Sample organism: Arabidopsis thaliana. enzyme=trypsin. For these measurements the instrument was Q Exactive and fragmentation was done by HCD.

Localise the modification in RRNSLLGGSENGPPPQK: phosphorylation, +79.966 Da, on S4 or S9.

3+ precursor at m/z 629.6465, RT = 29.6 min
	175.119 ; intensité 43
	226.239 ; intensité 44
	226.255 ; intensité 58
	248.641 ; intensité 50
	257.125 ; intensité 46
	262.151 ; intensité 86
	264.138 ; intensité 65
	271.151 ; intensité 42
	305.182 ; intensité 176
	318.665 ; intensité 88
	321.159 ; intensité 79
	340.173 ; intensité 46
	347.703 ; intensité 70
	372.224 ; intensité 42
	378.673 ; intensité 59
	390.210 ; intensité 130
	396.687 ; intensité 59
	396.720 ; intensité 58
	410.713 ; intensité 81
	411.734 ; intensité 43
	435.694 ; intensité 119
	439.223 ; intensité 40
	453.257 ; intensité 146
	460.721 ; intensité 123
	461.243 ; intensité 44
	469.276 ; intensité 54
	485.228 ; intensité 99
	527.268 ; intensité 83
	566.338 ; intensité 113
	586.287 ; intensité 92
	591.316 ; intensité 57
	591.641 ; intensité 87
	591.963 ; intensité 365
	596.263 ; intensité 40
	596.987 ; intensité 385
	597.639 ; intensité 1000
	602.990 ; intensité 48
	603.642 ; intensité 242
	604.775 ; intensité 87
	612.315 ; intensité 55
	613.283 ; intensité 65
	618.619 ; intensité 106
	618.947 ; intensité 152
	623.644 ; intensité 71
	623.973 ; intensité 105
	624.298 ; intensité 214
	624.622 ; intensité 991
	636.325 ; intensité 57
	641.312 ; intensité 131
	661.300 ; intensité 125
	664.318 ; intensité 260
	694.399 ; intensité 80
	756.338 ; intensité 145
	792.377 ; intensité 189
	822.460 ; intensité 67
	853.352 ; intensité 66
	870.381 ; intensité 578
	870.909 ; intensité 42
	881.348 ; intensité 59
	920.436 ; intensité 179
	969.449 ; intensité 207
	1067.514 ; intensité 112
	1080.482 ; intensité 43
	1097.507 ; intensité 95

S4 is the site: RRNS[Phospho]LLGGSENGPPPQK. It is S4, and not S9, that fits b(6)++ at 410.713, b(7)++ at 439.223 and y(11) at 1067.514.

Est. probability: 0.99
Ions assigned:
m/z 248.64: b(4)-H3PO4++
m/z 305.18: b(5)-H3PO4++
m/z 372.22: y(3)
m/z 410.71: b(6)++
m/z 439.22: b(7)++
m/z 469.28: y(4)
m/z 566.34: y(5)
m/z 596.99: p-H3PO4+++
m/z 612.32: b(12)-H3PO4++
m/z 623.64: p-H2O+++
m/z 623.97: p-NH3+++
m/z 661.30: b(12)++
m/z 870.91: b(16)++
m/z 1067.51: y(11)